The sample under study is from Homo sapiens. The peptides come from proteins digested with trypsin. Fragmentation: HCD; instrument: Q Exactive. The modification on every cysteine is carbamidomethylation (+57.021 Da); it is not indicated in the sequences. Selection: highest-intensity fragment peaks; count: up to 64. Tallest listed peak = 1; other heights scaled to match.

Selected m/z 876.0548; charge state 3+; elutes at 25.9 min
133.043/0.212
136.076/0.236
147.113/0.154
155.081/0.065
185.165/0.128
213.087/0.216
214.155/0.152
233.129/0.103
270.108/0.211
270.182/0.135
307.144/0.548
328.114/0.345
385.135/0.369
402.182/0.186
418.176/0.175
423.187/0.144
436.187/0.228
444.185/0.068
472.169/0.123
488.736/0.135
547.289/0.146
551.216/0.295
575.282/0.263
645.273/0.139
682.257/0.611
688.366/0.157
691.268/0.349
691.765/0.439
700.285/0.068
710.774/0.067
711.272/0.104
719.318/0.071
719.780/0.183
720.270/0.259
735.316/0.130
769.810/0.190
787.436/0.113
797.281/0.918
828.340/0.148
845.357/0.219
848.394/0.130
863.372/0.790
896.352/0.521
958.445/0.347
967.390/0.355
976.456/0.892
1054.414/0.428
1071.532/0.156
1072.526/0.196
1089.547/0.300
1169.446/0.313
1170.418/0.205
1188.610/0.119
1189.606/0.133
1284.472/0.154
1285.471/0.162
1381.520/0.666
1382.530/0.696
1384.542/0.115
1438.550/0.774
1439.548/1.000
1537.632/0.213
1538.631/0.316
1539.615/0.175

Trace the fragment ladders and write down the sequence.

A precursor at m/z 876.0548 with charge 3+ means a neutral mass of 2625.143 Da.

The y-ion series, read from the C-terminus, with a start of 19.018 (water plus a proton):
y1 147.113: +128.095 = K
y2 307.144: +160.031 = C(+57.02)
y3 436.187: +129.043 = E
y4 551.216: +115.029 = D
y5 682.257: +131.041 = M
y6 797.281: +115.024 = D
y7 896.352: +99.071 = V
y8 967.390: +71.038 = A
y9 1054.414: +87.024 = S
y10 1169.446: +115.032 = D
y11 1284.472: +115.026 = D
y12 1381.520: +97.048 = P
y13 1438.550: +57.030 = G
y14 1537.632: +99.082 = V
The last y ion falls 1088.52 short of MH+, which corresponds to a gap, left open

Start at 1.007 (a proton) and follow the b series from the N-terminus:
b 402.182: +401.175 = a gap, left open
b 719.318: +317.136 = maybe M + W; order not shown
b 863.372: +144.054 = maybe G + S; order not shown
b 976.456: +113.084 = L/I
b 1089.547: +113.091 = L/I
b 1188.610: +99.063 = V

What the steps support is [gap 401.175][gap 317.136][gap 144.054]LLVGPDDSAVDMDECK; they leave the rest open. Mass does not tell L from I, so L stands for either.

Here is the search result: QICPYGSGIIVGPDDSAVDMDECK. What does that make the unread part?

401.175 = QIC(+57.02) (calculated 401.173)
317.136 = PYG (calculated 317.138)
144.054 = SG (calculated 144.053)
Peptide mass: 2625.140 Da (calculated).

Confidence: confident, 99%
Peak annotations: imm. C(cam) at 133.04, imm. Y at 136.08, y1 at 147.11, int GP at 155.08, int PD at 213.09, a2 at 214.16, int GPD at 270.11, int IVG at 270.18, y2 at 307.14, int PDD at 328.11, int GPDD at 385.14, b3 at 402.18, y3-H2O at 418.18, y3 at 436.19, y4 at 551.22, int PYGSGI at 575.28, b5-NH3 at 645.27, y5 at 682.26, y12²⁺ at 691.27, y12²⁺ iso1 at 691.77, y13-H2O²⁺ at 710.77, y13-NH3²⁺ at 711.27, b6 at 719.32, y13²⁺ at 719.78, y6 at 797.28, b8-H2O at 845.36, b8 at 863.37, y7 at 896.35, b9-H2O at 958.45, y8 at 967.39, b9 at 976.46, y9 at 1054.41, b10-H2O at 1071.53, b10-NH3 at 1072.53, b10 at 1089.55, y10 at 1169.45, b11 at 1188.61, b11 iso1 at 1189.61, y11 at 1284.47, y11 iso1 at 1285.47, y12 at 1381.52, y12 iso1 at 1382.53, y13 at 1438.55, y13 iso1 at 1439.55, y14 at 1537.63, y14 iso1 at 1538.63